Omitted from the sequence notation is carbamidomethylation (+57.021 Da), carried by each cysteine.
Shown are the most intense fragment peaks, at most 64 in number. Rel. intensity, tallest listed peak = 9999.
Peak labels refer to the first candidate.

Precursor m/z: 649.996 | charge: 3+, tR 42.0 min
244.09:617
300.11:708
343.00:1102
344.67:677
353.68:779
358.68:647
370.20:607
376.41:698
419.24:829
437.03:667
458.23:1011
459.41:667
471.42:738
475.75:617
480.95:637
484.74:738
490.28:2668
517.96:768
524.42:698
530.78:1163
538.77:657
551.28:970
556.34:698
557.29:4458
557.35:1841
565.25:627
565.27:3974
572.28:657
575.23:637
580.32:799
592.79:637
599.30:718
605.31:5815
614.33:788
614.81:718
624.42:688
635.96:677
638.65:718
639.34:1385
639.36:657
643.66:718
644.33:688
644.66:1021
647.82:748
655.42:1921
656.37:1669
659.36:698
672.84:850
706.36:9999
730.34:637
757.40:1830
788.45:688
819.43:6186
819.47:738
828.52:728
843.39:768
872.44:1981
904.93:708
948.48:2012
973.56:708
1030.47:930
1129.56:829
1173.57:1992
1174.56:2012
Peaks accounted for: y3 = 419.24 | y4 = 490.28 | y5 = 605.31 | y6 = 706.36 | y6²⁺ = 353.68 | y7 = 819.43 | y8 = 948.48 | y9²⁺ = 538.77 | b4 = 458.23 | b5 = 557.29 | b6 = 656.37 | b7 = 757.40 | b8 = 872.44 | b10 = 1129.56 | b10²⁺ = 565.27 | y6-H2O²⁺ = 344.67 | y10-H2O = 1173.57 | y10-NH3 = 1174.56 | b6-NH3 = 639.34 | b7-H2O²⁺ = 370.20 | precursor-NH3³⁺ = 644.33 | internal DQ = 244.09 | precursor-NH3³⁺+i = 644.66
Leading candidate: KN(deam)DVVVTDQELTDAIMR
How sure: 0.95
Lower-ranked matches: nothing close
Modified residues: deamidation on N2 | Calculated monoisotopic mass: 1946.9619 Da | Cleavages seen: 11 of 16 | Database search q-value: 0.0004 | Protein: Trigger factor (tig, B8GX17) | Measured neutral mass: 1946.966 Da | Stretches of unproven order: K1-V4, I15-R17

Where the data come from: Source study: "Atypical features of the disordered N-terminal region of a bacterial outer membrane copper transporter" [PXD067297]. Sampled organism(s): Caulobacter vibrioides NA1000. The proteins had been digested by trypsin. The mass spectrometer used for acquisition was timsTOF Pro.